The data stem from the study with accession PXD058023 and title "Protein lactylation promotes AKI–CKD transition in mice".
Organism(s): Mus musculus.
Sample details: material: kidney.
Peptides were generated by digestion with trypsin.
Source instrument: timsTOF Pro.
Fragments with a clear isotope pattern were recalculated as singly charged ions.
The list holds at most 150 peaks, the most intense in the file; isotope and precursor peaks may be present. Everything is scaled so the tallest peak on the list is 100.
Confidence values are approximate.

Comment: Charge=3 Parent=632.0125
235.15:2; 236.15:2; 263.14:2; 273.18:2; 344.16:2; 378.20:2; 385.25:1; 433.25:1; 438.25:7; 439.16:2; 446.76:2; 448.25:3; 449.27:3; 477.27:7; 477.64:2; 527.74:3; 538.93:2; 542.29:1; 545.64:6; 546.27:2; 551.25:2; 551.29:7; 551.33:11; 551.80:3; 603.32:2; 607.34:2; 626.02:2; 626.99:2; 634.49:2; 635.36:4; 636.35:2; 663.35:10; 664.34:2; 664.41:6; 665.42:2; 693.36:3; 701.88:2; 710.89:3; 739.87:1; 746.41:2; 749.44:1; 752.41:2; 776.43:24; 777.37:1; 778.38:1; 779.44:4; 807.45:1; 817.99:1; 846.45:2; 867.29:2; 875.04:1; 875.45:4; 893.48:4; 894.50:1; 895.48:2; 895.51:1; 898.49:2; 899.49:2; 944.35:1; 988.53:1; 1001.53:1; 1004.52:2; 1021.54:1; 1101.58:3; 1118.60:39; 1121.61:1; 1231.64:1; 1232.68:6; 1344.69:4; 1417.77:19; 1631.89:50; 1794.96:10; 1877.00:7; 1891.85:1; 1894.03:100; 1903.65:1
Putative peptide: VYK[hydroxyisobutyryl]WLPQNDLLGHPK (highly likely, 90%)
Precursor mass error: +0.4 ppm | Intensity explained: 75% | Observed mass: 1893.016 Da | Stretches of unproven order: G12-K15
Marked peaks: 438.25 is y4 | 551.33 is y5 +L | 664.41 is y6 +L | 779.44 is y7 +D | 893.48 is y8 +N | 1021.54 is y9 +Q | 1118.60 is y10 +P | 1417.77 is y12 +WL | 1631.89 is y13 +K[hydroxyisobutyryl] | 1794.96 is y14 +Y | 263.14 is b2 +VY | 477.27 is b3 +K[hydroxyisobutyryl] | 663.35 is b4 +W | 776.43 is b5 +L | 1001.53 is b7 +PQ | 1004.52 is y9-NH3 | 1101.58 is y10-NH3 | 551.29 is y10-NH3++ | 607.34 is y11-H2O++ | 807.45 is y13-H2O++ | 235.15 is a2 | 449.27 is a3 | 635.36 is a4 | 1894.03 is p | 378.20 is YK[hydroxyisobutyryl] internal